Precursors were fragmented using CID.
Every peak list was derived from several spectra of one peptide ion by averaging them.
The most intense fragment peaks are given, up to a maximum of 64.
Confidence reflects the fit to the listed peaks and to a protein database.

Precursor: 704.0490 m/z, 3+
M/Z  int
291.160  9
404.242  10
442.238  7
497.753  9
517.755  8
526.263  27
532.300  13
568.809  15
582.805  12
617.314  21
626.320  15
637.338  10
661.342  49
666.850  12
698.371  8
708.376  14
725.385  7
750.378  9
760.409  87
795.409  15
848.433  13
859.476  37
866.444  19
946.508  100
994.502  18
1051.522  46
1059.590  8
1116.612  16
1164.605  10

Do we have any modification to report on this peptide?
No, nothing to report.

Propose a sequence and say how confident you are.
LMLAHAASAQGISVVEQISGK (confidence 99%)

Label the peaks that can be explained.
{"291.160": "y3", "404.242": "y4", "497.753": "b10++", "517.755": "b11-NH3++", "526.263": "b11++", "532.300": "y5", "582.805": "b12++", "617.314": "b13-H2O++", "626.320": "b13++", "637.338": "b6", "661.342": "y6", "666.850": "b14-H2O++", "698.371": "parent-NH3+++", "708.376": "b7", "725.385": "b15++", "760.409": "y7", "795.409": "b8", "848.433": "b9-H2O", "859.476": "y8", "866.444": "b9", "946.508": "y9", "994.502": "b10", "1051.522": "b11", "1059.590": "y10", "1116.612": "y11", "1164.605": "b12"}

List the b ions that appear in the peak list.
b6, b7, b8, b9, b10, b11, b12, b13 and b15.

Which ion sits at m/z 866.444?
The signal at m/z 866.444 corresponds to b9, namely the first 9 residues (LMLAHAASA), charge 1+.

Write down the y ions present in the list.
y3, y4, y5, y6, y7, y8, y9, y10 and y11.